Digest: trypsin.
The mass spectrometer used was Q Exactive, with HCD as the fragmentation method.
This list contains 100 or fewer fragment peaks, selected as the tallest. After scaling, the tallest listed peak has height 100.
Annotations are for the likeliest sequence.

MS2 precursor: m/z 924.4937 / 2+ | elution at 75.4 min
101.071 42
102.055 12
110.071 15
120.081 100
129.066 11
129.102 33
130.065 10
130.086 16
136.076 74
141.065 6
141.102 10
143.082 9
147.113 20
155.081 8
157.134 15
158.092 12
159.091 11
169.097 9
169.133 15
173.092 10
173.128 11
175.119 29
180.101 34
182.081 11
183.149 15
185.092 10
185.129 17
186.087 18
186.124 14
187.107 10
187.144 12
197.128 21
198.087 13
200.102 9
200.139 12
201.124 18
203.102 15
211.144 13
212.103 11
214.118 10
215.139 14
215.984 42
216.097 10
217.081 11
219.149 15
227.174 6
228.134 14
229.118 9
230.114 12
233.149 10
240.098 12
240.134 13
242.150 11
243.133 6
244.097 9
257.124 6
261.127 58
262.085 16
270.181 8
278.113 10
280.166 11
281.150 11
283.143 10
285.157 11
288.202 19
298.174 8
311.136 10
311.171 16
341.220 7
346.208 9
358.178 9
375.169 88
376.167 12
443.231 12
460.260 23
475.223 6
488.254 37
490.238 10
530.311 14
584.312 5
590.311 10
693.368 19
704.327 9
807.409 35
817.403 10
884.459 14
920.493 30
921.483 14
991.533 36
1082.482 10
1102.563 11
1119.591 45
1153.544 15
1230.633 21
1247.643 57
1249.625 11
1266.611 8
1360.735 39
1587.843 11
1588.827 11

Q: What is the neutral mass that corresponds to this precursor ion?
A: The value is 1846.973 Da, the product of (m/z − 1.00728) and 2.

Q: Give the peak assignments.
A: [(375.169, "b3+"), (136.076, "Imm-Y"), (261.127, "b2+"), (1247.643, "y10+"), (1119.591, "y9+"), (101.071, "Imm-Q"), (1360.735, "y11+"), (488.254, "b4+"), (991.533, "y8+"), (807.409, "y6+"), (920.493, "y7+"), (175.119, "y1+"), (460.260, "a4+"), (1230.633, "y10-NH3+"), (197.128, "b2-CH4SO+"), (693.368, "y5+"), (288.202, "y2+"), (311.171, "b3-CH4SO+"), (530.311, "y4+"), (158.092, "y1-NH3+"), (1102.563, "y9-NH3+"), (341.220, "internal NLL"), (584.312, "b5-NH3+")]

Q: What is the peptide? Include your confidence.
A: IM(ox)NLLQQALNYNQLR
Certainty: confident
Also possible: n/a